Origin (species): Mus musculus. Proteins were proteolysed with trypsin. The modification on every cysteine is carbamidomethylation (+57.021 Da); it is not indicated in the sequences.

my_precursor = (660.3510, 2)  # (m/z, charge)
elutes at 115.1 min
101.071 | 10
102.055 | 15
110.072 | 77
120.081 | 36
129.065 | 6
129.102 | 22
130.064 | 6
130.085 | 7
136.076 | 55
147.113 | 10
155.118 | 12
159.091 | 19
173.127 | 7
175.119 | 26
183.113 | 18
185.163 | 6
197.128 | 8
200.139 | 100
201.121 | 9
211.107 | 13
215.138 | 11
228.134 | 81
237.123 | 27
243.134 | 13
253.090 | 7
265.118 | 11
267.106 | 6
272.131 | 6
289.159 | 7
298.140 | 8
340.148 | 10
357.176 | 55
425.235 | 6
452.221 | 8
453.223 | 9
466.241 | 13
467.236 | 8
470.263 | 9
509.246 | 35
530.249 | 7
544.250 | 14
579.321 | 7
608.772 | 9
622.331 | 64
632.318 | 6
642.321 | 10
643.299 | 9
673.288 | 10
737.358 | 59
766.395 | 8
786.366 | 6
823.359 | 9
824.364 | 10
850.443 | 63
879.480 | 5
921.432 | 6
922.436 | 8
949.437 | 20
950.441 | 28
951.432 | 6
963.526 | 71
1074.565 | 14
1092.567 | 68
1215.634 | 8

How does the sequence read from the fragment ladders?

The precursor's neutral mass is 1318.687 Da, given m/z 660.3510 and charge 2+.

Series: y; read from: C-terminus; start: water plus a proton (19.018):
y1 175.119: +156.101 = R
y2 289.159: +114.040 = N
y3 452.221: +163.062 = Y
y4 509.246: +57.025 = G
y5 622.331: +113.085 = L/I
y6 737.358: +115.027 = D
y7 850.443: +113.085 = L/I
y8 963.526: +113.083 = L/I
y9 1092.567: +129.041 = E
Gap from the last y ion to MH+: 227.13 = a gap that could be A + R, or L/I + N, or Q + V

Series: b; read from: N-terminus; start: a proton (1.007):
b2 228.134: +227.127 = a gap that could be A + R, or L/I + N, or Q + V
b3 357.176: +129.042 = E
b4 470.263: +113.087 = L/I

From these steps alone: <gap 227.127>ELLDLGYNR. Read L as L or I.

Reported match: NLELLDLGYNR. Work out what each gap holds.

- NL: calculated 227.127, observed 227.127
The peptide's calculated mass is 1318.688 Da.

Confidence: very strong
What each peak is: [(102.055, "immonium E"), (136.076, "immonium Y"), (175.119, "y_1"), (200.139, "a_2"), (211.107, "b_2-17"), (215.138, "int(LE-28)"), (228.134, "b_2"), (243.134, "int(LE)"), (289.159, "y_2"), (340.148, "b_3-17"), (357.176, "b_3"), (452.221, "y_3"), (470.263, "b_4"), (509.246, "y_4"), (622.331, "y_5"), (737.358, "y_6"), (850.443, "y_7"), (963.526, "y_8"), (1074.565, "y_9-18"), (1092.567, "y_9")]